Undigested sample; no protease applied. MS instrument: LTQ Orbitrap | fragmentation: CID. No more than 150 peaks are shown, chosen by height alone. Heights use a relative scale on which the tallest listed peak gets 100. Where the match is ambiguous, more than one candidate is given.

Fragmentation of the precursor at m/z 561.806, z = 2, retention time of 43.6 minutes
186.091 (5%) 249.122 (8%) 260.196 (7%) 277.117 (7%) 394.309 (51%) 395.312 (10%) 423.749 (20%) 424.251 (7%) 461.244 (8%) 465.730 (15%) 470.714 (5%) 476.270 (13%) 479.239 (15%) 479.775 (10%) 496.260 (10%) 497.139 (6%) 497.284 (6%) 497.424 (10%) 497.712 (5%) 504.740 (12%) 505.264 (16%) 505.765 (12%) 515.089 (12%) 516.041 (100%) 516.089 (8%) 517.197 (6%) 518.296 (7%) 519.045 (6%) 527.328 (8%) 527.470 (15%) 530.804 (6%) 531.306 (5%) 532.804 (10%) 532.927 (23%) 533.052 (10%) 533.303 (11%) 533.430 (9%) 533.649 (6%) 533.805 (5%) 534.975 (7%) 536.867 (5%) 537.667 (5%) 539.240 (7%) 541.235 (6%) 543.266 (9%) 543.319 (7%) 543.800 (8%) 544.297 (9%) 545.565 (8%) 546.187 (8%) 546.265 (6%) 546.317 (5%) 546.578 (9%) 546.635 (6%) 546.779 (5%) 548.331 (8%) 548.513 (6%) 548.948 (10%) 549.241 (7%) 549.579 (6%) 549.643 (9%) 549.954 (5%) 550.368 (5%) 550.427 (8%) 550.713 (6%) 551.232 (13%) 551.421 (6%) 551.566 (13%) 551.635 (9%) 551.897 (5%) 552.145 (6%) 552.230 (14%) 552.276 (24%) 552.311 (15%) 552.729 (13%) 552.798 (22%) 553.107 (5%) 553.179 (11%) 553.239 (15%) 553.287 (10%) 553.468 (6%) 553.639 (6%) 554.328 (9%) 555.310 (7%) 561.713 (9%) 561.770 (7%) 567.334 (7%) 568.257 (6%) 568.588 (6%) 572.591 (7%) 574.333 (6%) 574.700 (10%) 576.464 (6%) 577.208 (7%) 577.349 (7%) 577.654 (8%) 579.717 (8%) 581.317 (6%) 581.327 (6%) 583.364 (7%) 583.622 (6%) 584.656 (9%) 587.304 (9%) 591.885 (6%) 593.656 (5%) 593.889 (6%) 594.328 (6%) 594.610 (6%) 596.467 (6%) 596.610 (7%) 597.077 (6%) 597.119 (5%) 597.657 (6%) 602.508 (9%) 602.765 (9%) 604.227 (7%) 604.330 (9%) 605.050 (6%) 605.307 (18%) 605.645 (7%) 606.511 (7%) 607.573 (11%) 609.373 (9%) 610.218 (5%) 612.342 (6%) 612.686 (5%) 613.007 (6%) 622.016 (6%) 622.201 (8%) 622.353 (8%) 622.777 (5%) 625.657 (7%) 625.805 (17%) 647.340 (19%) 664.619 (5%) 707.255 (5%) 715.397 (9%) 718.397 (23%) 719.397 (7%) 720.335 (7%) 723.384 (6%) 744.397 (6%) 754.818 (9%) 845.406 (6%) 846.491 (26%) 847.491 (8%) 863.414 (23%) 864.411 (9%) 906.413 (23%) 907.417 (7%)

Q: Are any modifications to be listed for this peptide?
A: No, there is none to report.

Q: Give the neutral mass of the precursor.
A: M = (m/z − 1.00728) × 2 = 1121.597 Da.

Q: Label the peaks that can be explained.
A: y2 = 260.196; y4 = 476.270; y5 = 605.307; y6 = 718.397; y7 = 846.491; y7++ = 423.749; b2 = 277.117; b4 = 518.296; b5 = 647.340; b7 = 863.414; b8++ = 496.260; y5-H2O = 587.304; b7-H2O = 845.406; a2 = 249.122; prec-H2O++ = 552.798; prec-NH3++ = 553.287; y7++ M+1 = 424.251; y6 M+1 = 719.397; y7 M+1 = 847.491; b7 M+1 = 864.411

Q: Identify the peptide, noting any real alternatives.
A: FEKLESEKL (near certain, 99%)

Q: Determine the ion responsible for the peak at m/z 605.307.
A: The signal at m/z 605.307 is annotated y5: the last 5 residues (ESEKL), charge 1+.